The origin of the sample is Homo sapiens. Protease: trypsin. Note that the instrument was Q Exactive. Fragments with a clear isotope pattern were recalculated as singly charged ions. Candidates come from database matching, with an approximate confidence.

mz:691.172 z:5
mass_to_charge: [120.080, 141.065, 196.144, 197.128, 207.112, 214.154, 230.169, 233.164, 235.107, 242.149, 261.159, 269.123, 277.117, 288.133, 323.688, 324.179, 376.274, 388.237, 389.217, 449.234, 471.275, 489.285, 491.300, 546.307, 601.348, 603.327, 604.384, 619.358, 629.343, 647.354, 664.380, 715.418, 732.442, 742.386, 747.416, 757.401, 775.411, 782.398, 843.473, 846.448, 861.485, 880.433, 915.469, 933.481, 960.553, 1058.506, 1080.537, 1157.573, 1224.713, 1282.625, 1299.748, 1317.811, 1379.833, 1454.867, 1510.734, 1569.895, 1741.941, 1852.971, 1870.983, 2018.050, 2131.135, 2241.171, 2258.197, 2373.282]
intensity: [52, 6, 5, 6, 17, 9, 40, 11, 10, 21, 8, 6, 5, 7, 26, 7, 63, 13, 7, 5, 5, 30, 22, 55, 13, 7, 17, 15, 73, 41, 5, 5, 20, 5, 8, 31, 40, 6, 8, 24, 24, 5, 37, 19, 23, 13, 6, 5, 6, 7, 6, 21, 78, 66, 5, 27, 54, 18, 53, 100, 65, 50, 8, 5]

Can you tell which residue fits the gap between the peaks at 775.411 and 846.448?
The peaks are 71.037 apart, matching alanine (A) with residue mass 71.037.

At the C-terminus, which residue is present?
Lysine, K.

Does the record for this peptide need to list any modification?
Yes, it is modified: a TMT 6/10/11-plex tag on the N-terminus, a TMT 6/10/11-plex tag on K19 and a TMT 6/10/11-plex tag on K25.

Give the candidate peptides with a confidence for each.
[+229.1629]-GTTGTQASFLQLFEGDDHK[+229.1629]VEQLDK[+229.1629]
Probability: 99%

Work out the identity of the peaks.
120.080 immonium F | 207.112 int SF-CO | 214.154 int LQ-CO | 230.169 whole tag | 233.164 int FL-CO | 235.107 int SF | 242.149 int LQ | 261.159 int FL | 277.117 int FE | 376.274 y1 | 388.237 b2 | 389.217 int FLQ | 471.275 b3-H2O | 489.285 b3 | 491.300 y2 | 546.307 b4 | 604.384 y3 | 619.358 a5 | 629.343 b5-H2O | 647.354 b5 | 715.418 y4-NH3 | 732.442 y4 | 747.416 a6 | 757.401 b6-H2O | 775.411 b6 | 843.473 y5-H2O | 846.448 b7 | 861.485 y5 | 915.469 b8-H2O | 933.481 b8 | 960.553 y6 | 1317.811 y7 | 1454.867 y8 | 1569.895 y9 | 1741.941 y11 | 1852.971 y12-H2O | 1870.983 y12 | 2018.050 y13 | 2131.135 y14 | 2241.171 y15-H2O